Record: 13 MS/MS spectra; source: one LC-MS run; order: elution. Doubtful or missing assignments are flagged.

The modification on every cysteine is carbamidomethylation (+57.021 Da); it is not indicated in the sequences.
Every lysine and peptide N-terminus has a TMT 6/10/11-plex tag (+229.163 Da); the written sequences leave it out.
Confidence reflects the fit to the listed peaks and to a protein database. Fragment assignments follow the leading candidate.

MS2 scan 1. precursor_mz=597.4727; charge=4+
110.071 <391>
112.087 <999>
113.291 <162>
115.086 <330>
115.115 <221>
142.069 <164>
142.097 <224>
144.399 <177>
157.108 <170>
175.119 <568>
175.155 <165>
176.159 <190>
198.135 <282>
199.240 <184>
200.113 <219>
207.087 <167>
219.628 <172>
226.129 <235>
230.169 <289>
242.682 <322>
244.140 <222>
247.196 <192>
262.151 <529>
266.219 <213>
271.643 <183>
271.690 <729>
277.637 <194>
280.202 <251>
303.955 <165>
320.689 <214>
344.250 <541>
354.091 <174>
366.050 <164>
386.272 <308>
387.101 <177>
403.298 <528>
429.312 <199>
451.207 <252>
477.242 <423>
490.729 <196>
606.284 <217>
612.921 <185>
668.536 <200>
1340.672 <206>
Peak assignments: no ion series assigned
First choice: unidentified

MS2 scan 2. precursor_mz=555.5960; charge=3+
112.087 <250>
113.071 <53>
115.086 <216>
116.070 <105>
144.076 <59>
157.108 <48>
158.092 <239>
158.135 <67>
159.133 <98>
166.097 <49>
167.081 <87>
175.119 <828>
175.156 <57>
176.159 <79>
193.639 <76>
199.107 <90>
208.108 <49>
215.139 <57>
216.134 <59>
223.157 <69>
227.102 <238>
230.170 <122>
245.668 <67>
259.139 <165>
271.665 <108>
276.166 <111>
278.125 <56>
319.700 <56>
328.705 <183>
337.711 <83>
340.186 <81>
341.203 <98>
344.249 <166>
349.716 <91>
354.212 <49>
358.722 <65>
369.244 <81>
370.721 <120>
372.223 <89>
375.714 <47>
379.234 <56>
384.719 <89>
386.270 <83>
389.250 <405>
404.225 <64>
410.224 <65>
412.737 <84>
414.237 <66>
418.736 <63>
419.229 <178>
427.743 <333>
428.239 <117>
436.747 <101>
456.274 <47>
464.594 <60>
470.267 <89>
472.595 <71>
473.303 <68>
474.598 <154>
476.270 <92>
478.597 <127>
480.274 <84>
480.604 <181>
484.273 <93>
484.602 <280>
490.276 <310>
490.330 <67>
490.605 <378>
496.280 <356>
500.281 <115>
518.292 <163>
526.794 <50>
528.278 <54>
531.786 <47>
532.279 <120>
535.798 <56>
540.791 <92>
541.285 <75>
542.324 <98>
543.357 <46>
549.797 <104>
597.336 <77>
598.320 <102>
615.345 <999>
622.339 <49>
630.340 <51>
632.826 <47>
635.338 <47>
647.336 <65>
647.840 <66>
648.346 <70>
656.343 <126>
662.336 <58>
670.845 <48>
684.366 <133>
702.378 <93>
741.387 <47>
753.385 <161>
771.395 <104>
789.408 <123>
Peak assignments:
- 175.119: y(1)
- 276.166: y(2)
- 389.250: y(3)
- 518.292: y(4)
- 615.345: y(5)
- 386.270: b(1)
- 193.639: b(1)^2
- 473.303: b(2)
- 157.108: y(1)-18
- 158.092: y(1)-17
- 259.139: y(2)-17
- 372.223: y(3)-17
- 500.281: y(4)-18
- 597.336: y(5)-18
- 598.320: y(5)-17
- 684.366: y(6)-98
- 771.395: y(7)-98
- 456.274: b(2)-17
- 542.324: b(3)-98
- 271.665: b(3)-98^2
- 349.716: b(4)-98^2
- 340.186: internal-PEL
- 112.087: imm(R-17)
- 230.170: cleaved tag
First choice: RSS[Phospho]RSS[Phospho]PELTR (low, 55%); alternatively RSS[Phospho]RS[Phospho]SPELTR (very low, 25%); alternatively RSSRS[Phospho]S[Phospho]PELTR (very low, 10%); alternatively RS[Phospho]SRSS[Phospho]PELTR (very low, 5%)
The site of the modification is ambiguous.

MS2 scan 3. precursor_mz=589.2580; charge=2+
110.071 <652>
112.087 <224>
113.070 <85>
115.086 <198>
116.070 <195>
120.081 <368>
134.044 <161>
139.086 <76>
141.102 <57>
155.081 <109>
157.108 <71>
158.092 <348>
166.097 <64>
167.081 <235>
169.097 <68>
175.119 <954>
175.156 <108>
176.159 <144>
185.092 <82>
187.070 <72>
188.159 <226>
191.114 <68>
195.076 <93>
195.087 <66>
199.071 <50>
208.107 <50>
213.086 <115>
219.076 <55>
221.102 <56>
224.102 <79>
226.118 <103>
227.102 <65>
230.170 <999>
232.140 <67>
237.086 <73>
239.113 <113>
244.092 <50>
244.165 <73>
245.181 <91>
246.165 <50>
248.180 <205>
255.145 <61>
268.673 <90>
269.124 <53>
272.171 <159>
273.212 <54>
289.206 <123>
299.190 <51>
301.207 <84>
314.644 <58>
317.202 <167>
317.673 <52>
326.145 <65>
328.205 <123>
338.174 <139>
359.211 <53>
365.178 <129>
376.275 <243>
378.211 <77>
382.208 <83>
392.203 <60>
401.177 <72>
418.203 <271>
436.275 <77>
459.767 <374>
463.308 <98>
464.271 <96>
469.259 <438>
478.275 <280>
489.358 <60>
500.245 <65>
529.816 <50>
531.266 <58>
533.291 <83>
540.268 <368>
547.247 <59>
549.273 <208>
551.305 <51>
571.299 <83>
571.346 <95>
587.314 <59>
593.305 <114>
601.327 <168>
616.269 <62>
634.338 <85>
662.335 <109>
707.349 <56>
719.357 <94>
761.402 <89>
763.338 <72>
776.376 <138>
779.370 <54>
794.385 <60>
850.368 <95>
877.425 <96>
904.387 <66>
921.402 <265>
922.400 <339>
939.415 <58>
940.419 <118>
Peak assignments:
- 175.119: y(1)
- 418.203: y(4)
- 547.247: y(5)
- 317.202: b(1)
- 464.271: b(2)
- 157.108: y(1)-18
- 158.092: y(1)-17
- 401.177: y(4)-17
- 616.269: y(6)-98
- 763.338: y(7)-98
- 533.291: b(3)-98
- 662.335: b(4)-98
- 719.357: b(5)-98
- 776.376: b(6)-98
- 289.206: a(1)
- 436.275: a(2)
- 540.268: p-98^2
- 244.092: internal-EGG
- 112.087: imm(R-17)
- 120.081: imm(F)
- 230.170: cleaved tag
First choice: SFS[Phospho]EGGER (high, 98%)

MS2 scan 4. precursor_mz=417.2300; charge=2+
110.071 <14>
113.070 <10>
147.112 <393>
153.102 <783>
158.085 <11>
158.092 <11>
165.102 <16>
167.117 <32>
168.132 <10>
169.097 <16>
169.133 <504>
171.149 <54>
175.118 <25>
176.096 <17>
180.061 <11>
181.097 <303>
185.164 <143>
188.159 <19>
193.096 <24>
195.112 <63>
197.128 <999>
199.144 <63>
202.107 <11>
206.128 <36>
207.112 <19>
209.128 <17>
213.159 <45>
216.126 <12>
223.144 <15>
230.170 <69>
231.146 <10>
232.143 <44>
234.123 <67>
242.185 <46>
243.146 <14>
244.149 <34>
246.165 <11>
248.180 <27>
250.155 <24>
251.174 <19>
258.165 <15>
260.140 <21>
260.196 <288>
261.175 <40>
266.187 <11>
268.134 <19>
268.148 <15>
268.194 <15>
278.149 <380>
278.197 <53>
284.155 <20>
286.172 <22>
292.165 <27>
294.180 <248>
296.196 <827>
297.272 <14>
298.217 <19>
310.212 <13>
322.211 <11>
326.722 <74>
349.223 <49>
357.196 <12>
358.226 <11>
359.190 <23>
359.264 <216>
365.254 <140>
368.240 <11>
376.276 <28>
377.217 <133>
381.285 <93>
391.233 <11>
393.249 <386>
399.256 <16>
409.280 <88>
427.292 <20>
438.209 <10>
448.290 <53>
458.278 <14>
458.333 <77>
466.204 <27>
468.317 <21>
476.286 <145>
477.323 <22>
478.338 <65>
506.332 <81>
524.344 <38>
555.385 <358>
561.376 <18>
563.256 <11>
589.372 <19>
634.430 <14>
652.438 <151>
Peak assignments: no ion series assigned
First choice: no peptide assigned

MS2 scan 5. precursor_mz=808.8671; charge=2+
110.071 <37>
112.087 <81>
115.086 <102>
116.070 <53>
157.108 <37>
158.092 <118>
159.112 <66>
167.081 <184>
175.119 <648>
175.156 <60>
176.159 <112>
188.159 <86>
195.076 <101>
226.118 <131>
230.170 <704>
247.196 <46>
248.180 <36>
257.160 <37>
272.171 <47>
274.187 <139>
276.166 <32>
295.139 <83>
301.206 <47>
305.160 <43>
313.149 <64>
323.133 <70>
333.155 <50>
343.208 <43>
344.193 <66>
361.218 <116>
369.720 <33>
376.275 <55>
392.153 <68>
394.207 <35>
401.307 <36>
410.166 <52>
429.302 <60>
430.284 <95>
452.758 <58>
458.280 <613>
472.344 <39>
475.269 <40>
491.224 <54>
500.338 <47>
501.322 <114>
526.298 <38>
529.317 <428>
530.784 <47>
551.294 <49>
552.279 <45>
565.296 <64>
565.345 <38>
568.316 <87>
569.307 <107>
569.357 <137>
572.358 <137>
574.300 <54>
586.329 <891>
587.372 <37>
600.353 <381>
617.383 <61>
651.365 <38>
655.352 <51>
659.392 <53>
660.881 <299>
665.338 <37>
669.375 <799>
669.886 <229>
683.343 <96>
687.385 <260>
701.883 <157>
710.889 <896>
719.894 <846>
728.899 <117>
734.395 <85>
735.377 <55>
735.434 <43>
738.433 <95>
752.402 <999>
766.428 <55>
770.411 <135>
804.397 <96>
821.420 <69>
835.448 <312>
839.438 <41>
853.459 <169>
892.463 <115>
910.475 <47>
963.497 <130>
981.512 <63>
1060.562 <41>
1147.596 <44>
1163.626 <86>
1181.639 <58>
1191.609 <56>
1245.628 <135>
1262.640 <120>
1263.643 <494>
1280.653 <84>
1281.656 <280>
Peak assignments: no ion series assigned
First choice: not identified

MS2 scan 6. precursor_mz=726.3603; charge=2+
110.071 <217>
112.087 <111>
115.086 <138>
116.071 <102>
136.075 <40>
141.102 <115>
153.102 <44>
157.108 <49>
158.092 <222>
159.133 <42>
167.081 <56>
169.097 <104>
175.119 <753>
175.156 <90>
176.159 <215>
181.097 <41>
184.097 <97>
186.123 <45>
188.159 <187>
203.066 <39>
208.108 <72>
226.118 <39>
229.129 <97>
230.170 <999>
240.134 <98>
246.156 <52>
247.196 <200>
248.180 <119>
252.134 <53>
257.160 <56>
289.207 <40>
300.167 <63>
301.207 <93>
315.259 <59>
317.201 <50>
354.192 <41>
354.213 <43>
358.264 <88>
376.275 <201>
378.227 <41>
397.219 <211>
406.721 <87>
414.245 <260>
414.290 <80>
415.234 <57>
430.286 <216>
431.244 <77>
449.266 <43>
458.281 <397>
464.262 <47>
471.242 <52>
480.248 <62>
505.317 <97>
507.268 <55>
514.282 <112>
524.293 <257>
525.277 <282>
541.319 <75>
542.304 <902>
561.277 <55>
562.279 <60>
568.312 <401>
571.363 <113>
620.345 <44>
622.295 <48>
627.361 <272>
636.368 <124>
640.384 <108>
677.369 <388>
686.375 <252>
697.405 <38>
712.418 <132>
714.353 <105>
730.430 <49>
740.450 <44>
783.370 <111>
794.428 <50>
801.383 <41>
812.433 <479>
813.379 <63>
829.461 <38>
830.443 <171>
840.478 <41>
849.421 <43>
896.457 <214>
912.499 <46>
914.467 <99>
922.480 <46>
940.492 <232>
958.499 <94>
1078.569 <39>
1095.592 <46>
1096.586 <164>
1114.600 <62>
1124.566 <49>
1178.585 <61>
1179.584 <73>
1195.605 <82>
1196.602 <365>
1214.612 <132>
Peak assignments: no ion series assigned
First choice: unknown

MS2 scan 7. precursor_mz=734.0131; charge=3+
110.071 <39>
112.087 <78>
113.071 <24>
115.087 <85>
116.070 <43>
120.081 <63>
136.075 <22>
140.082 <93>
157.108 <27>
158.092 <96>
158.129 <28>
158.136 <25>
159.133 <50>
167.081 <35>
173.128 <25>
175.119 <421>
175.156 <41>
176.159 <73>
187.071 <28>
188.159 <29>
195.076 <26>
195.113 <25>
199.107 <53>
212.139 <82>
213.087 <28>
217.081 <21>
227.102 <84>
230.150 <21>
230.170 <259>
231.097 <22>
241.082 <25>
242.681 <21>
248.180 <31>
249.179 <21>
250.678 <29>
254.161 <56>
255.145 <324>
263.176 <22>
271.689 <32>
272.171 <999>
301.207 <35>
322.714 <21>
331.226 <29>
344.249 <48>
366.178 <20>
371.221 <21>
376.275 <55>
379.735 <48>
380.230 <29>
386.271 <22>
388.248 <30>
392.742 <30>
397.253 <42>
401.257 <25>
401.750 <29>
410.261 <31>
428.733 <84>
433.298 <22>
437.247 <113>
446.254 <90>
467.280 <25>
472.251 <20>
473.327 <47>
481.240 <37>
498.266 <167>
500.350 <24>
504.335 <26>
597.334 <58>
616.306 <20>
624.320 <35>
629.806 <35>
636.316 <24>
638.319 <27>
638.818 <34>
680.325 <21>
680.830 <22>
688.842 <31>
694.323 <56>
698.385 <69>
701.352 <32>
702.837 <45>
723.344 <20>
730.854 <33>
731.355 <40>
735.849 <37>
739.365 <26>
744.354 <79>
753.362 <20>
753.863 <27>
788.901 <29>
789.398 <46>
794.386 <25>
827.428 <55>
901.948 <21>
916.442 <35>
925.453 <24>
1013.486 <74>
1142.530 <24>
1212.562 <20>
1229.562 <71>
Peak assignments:
- 175.119: y(1)
- 272.171: y(2)
- 498.266: y(4)
- 597.334: y(5)
- 698.385: y(6)
- 827.428: y(7)
- 1013.486: y(9)
- 1142.530: y(10)
- 1229.562: y(11)
- 386.271: b(1)
- 271.689: b(2)^2
- 157.108: y(1)-18
- 158.092: y(1)-17
- 254.161: y(2)-18
- 255.145: y(2)-17
- 481.240: y(4)-17
- 263.176: b(2)-17^2
- 379.735: b(4)-98^2
- 437.247: b(5)-98^2
- 638.319: b(9)-98^2
- 702.837: b(10)-98^2
- 753.362: b(11)-98^2
- 701.352: p-98^3
- 187.071: internal-EG
- 199.107: internal-PE-28
- 213.087: internal-ET-18
- 217.081: internal-SE
- 227.102: internal-PE
- 231.097: internal-ET
- 112.087: imm(R-17)
- 120.081: imm(F)
- 230.170: cleaved tag
- 638.818: b(9)-98^2 isotope
- 753.863: b(11)-98^2 isotope
First choice: RRFS[Phospho]DSEGEETVPEPR (high, 98%)

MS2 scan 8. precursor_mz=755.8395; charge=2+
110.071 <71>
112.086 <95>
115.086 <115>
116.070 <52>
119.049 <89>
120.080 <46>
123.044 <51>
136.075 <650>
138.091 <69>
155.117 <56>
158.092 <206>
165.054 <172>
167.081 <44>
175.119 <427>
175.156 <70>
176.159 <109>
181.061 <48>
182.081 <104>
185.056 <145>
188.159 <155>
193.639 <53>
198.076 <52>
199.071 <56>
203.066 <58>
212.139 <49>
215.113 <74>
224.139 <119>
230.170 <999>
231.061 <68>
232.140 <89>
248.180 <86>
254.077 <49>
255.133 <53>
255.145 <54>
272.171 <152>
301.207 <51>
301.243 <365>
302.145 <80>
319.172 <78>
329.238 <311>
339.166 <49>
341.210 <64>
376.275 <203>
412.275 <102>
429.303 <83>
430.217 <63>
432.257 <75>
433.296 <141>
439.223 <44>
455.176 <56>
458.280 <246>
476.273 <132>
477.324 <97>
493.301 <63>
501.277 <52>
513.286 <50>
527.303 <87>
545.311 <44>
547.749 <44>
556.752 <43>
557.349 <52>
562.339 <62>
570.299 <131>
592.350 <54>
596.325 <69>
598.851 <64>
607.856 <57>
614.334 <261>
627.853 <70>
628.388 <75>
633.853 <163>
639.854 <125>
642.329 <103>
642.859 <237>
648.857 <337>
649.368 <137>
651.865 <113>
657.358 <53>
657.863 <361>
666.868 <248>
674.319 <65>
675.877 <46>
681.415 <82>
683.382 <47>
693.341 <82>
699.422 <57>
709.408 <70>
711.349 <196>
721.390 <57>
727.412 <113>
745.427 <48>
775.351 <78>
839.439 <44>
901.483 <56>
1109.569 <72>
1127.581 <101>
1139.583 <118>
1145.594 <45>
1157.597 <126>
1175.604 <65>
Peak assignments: no ion series assigned
First choice: none found

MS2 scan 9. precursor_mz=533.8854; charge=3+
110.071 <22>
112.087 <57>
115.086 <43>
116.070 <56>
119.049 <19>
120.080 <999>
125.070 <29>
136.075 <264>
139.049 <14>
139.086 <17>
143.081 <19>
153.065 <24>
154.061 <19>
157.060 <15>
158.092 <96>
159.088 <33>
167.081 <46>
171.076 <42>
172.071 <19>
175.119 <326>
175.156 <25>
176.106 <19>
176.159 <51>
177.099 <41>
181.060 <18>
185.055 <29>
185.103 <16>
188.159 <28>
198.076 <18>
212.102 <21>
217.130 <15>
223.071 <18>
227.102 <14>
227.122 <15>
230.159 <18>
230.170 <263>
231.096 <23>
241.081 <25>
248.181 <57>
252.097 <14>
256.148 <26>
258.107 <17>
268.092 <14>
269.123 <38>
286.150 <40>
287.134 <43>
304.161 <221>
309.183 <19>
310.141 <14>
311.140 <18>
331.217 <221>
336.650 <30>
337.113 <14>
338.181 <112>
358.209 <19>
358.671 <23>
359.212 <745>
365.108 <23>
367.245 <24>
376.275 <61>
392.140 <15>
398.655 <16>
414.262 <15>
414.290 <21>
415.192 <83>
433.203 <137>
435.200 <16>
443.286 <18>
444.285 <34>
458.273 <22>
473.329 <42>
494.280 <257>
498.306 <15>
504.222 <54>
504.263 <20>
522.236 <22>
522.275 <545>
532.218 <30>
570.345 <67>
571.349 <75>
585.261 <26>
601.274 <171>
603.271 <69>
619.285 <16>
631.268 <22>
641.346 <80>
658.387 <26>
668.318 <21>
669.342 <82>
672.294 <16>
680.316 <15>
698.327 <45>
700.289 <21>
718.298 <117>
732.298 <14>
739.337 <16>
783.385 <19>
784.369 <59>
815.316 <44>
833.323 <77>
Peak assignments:
- 175.119: y(1)
- 304.161: y(2)
- 433.203: y(3)
- 359.212: b(1)
- 522.275: b(2)
- 669.342: b(3)
- 784.369: b(4)
- 158.092: y(1)-17
- 286.150: y(2)-18
- 287.134: y(2)-17
- 415.192: y(3)-18
- 603.271: y(5)-98
- 718.298: y(6)-98
- 833.323: y(7)-98
- 504.263: b(2)-18
- 331.217: a(1)
- 494.280: a(2)
- 641.346: a(3)
- 231.096: internal-TE
- 311.140: internal-YF
- 112.087: imm(R-17)
- 120.080: imm(F)
- 136.075: imm(Y)
- 230.170: cleaved tag
First choice: EYFDDS[Phospho]TEER (medium, 80%); alternatively EYFDDST[Phospho]EER (very low, 15%)
The site of the modification is ambiguous.

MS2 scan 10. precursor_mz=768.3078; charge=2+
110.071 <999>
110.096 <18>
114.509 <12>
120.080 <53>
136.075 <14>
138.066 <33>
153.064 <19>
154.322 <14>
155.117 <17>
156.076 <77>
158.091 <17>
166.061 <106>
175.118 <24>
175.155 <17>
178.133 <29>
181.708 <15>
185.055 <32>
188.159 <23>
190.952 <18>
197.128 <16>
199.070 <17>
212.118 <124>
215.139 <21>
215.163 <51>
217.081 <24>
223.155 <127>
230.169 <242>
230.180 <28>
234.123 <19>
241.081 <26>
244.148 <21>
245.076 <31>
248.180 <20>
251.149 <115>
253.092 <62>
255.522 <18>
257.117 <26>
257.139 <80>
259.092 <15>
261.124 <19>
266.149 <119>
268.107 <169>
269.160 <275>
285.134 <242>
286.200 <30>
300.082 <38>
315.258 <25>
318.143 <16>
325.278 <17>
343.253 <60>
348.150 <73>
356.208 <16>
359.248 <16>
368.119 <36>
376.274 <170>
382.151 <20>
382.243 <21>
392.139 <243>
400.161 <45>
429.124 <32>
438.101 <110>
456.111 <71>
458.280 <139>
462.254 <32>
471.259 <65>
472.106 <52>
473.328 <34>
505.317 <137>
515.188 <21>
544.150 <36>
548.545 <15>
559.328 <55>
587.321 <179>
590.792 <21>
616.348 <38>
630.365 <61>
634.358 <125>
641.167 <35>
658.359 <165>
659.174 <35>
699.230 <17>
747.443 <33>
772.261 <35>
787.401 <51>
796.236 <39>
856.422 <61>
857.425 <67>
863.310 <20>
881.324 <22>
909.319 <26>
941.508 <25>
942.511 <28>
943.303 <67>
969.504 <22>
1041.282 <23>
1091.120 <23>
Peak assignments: no ion series assigned
First choice: unknown

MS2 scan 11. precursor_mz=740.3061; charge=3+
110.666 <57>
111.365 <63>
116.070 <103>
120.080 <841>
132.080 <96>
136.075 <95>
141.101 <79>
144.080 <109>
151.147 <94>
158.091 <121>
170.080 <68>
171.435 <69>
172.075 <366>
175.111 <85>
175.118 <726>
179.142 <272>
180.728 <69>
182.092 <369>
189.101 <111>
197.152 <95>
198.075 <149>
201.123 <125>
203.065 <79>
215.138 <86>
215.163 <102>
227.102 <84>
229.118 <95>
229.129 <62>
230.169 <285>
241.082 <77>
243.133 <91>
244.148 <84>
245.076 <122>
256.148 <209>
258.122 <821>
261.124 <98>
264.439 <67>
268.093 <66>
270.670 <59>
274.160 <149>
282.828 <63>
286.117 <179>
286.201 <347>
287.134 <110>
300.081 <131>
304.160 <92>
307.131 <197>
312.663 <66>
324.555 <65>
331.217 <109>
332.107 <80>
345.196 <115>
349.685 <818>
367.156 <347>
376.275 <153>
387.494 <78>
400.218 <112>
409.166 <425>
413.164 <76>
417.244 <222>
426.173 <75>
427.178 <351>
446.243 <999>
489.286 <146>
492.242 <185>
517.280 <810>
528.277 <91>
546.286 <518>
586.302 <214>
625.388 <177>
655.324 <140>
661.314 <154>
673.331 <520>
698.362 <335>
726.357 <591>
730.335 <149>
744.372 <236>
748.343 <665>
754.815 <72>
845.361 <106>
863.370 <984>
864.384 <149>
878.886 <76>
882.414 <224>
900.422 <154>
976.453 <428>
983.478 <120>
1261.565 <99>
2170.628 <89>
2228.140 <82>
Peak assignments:
- 175.118: y(1)
- 304.160: y(2)
- 417.244: y(3)
- 546.286: y(4)
- 661.314: y(5)
- 748.343: y(6)
- 863.370: y(7)
- 976.453: y(8)
- 331.217: b(1)
- 446.243: b(2)
- 517.280: b(3)
- 158.091: y(1)-17
- 287.134: y(2)-17
- 400.218: y(3)-17
- 528.277: y(4)-18
- 730.335: y(6)-18
- 845.361: y(7)-18
- 586.302: b(4)-98
- 673.331: b(5)-98
- 744.372: b(6)-98
- 489.286: a(3)
- 201.123: internal-LD-28
- 203.065: internal-DS
- 215.138: internal-EL-28
- 229.118: internal-LD
- 243.133: internal-EL
- 245.076: internal-DE
- 332.107: internal-SDE
- 120.080: imm(F)
- 230.169: cleaved tag
First choice: TDAS[Phospho]SAS[Phospho]SFLDSDELER (very low, 30%); alternatively TDAS[Phospho]SASS[Phospho]FLDSDELER (very low, 20%); alternatively TDASS[Phospho]AS[Phospho]SFLDSDELER (very low, 20%); alternatively TDASS[Phospho]ASS[Phospho]FLDSDELER (very low, 15%)
The site of the modification is ambiguous.

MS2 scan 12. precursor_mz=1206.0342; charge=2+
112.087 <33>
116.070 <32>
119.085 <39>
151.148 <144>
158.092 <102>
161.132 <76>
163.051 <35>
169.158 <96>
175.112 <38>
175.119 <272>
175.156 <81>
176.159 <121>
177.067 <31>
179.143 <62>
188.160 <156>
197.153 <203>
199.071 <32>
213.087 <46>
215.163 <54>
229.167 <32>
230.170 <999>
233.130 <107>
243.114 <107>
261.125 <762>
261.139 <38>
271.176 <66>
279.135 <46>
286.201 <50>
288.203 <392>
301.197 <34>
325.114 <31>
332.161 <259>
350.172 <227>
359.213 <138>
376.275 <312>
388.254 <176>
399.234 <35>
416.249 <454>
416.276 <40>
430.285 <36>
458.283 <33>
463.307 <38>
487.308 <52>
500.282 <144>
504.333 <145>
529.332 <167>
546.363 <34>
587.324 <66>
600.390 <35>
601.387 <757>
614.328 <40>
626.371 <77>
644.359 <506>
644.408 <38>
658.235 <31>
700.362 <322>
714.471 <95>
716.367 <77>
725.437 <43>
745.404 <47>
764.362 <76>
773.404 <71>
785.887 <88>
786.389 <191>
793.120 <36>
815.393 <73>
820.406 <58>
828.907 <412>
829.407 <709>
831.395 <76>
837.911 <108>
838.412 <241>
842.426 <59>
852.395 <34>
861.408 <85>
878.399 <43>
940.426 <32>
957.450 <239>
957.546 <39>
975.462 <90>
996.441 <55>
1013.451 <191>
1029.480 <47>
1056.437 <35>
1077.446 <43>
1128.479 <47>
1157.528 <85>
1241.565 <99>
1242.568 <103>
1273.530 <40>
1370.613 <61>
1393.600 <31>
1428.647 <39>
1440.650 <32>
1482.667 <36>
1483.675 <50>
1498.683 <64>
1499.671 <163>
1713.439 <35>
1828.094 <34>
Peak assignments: no ion series assigned
First choice: not identified

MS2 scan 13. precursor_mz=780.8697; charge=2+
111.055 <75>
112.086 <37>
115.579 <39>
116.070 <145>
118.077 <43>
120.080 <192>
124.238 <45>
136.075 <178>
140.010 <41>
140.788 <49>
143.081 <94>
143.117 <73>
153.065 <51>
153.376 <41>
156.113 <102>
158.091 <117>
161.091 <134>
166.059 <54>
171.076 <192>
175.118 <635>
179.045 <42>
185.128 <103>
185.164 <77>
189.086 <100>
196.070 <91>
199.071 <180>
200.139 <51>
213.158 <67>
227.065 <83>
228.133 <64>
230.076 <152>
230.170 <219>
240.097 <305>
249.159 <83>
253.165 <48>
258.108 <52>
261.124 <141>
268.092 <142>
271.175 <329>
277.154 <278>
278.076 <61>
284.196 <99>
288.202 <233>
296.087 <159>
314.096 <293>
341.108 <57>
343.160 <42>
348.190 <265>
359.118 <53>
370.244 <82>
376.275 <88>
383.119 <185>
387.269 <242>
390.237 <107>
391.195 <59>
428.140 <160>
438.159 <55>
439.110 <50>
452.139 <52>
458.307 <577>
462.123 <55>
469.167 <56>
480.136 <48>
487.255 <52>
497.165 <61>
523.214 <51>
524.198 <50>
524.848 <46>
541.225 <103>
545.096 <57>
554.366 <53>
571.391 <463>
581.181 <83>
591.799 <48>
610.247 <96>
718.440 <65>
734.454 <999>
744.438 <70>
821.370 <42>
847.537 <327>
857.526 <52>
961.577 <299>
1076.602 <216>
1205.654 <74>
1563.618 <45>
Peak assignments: no ion series assigned
First choice: unknown

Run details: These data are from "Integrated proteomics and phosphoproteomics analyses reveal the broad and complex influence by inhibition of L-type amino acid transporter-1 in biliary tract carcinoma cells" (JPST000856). Taxon: Homo sapiens. Sample details: strain: KKU-100; material: biliary tract cancer cells; extract: IMAC phosphopeptide enrichment. Digestion protease: trypsin. The instrument was Q Exactive.